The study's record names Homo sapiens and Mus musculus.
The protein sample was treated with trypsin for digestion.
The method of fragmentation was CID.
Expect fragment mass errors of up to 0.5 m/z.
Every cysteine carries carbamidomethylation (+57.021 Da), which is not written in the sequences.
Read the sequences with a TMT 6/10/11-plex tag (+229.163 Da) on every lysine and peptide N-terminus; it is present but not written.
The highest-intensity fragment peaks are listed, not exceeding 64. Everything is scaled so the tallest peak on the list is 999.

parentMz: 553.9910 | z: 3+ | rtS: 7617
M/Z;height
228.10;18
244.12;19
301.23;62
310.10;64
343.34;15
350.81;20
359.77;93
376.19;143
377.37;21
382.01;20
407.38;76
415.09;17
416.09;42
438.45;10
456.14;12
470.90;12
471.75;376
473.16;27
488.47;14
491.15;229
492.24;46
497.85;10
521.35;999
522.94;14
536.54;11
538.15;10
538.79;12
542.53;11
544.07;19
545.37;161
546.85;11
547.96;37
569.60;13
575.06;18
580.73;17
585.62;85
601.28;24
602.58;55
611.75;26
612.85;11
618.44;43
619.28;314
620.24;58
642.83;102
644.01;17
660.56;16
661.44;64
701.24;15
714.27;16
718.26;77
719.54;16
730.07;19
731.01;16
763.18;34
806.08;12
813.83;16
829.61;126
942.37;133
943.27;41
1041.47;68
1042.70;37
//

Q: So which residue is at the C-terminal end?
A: Lysine (K).

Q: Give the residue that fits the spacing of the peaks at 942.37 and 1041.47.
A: The residue matching the gap of 99.10 is valine (V), residue mass 99.07.

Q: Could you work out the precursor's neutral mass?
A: The m/z less the proton mass (1.00728), all multiplied by 3, is 1658.951 Da.

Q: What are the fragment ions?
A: 310.10 y3^2+ | 359.77 y4^2+ | 376.19 y1 | 377.37 y1 isotope | 416.09 y5^2+ | 471.75 b6^2+ | 473.16 y2-18 | 491.15 y2 | 492.24 y2 isotope | 521.35 b7^2+ | 547.96 prec-18^3+ | 585.62 b8^2+ | 619.28 y3 | 620.24 y3 isotope | 718.26 y4 | 942.37 b6 | 943.27 b6 isotope | 1041.47 b7

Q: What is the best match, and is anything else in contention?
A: EELEVLVQDK
Chance of being right: 99%